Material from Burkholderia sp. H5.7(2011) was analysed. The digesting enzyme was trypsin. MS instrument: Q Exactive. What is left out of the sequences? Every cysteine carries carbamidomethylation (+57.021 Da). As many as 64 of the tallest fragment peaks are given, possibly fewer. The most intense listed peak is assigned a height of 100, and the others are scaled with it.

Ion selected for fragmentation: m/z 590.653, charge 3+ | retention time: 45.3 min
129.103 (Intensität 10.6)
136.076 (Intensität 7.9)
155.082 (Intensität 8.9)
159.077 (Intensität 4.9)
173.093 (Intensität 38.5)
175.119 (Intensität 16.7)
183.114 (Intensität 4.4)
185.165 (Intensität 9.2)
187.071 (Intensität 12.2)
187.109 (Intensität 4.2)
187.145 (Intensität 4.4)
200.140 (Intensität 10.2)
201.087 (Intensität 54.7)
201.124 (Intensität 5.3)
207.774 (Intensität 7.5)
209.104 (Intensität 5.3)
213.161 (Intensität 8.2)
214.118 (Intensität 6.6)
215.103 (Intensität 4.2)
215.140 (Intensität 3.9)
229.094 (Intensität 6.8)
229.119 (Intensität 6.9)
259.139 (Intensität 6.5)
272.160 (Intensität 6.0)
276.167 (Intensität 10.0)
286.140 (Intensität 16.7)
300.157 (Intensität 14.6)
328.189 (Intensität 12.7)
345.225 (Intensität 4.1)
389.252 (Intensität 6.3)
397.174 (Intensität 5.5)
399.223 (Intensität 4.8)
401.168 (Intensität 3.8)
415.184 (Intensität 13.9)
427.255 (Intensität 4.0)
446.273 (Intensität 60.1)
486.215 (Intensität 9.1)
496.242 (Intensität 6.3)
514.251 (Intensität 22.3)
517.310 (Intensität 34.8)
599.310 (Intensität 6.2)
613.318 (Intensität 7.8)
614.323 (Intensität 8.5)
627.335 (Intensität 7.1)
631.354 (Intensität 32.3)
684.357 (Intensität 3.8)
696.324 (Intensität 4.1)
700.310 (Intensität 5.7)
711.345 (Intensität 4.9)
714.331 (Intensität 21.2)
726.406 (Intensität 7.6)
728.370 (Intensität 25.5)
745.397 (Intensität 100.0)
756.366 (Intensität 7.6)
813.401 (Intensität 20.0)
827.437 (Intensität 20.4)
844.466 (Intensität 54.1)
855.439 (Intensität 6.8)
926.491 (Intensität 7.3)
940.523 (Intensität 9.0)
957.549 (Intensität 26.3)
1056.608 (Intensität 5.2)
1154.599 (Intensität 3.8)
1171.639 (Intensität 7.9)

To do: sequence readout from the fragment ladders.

Since the precursor at m/z 590.653 has charge 3+, its neutral mass is 1768.937 Da.

y series, read from the C-terminus, starting from water plus a proton (19.018):
y1 175.119: +156.101 = R
y2 276.167: +101.048 = T
y3 389.252: +113.085 = L/I
y4 446.273: +57.021 = G
y5 517.310: +71.037 = A
y6 631.354: +114.044 = N
y7 745.397: +114.043 = N
y8 844.466: +99.069 = V
y9 957.549: +113.083 = L/I
y10 1056.608: +99.059 = V
y11 1171.639: +115.031 = D
Intact peptide (MH+) less the final y ion: 598.31 = a gap (residues unknown)

b series, reading in from the N-terminus, initial value a proton (1.007):
b2 201.087: +200.080 = possibly A + E (order not shown)
b3 300.157: +99.070 = V
b5 486.215: +186.058 = possibly A + D, or E + G (order not shown)
b6 599.310: +113.095 = L/I
b7 714.331: +115.021 = D
b8 813.401: +99.070 = V
b9 926.491: +113.090 = L/I

Putting the steps together: {200.080}V{186.058}LDVLVNNAGLTR. This is not a full sequence. Each L may be isoleucine.

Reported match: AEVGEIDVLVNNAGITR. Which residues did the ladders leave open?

200.080 Da is AE, whose residues add up to 200.080.
186.058 Da is GE, whose residues add up to 186.064.
Whole peptide: calculated 1768.932 Da, measured 1768.937.

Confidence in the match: near certain, 99%
Fragment ions: 159.08 [GE-CO internal]; 173.09 [a2]; 175.12 [y1]; 185.17 [VL-CO internal]; 187.07 [GE internal]; 187.11 [DV-CO internal]; 187.15 [IT-CO internal]; 201.09 [b2]; 201.12 [EV-CO internal]; 213.16 [VL internal]; 214.12 [VN internal]; 215.10 [DV internal]; 215.14 [IT internal]; 229.09 [NN internal]; 229.12 [EV internal]; 259.14 [y2-NH3]; 272.16 [a3]; 276.17 [y2]; 286.14 [EVG internal]; 300.16 [b3]; 328.19 [IDV internal]; 389.25 [y3]; 399.22 [VGEI internal]; 415.18 [EVGE internal]; 427.26 [DVLV internal]; 446.27 [y4]; 486.22 [b5]; 517.31 [y5]; 599.31 [b6]; 614.32 [y6-NH3]; 631.35 [y6]; 696.32 [b7-H2O]; 714.33 [b7]; 728.37 [y7-NH3]; 745.40 [y7]; 813.40 [b8]; 827.44 [y8-NH3]; 844.47 [y8]; 926.49 [b9]; 940.52 [y9-NH3]; 957.55 [y9]; 1056.61 [y10]; 1171.64 [y11]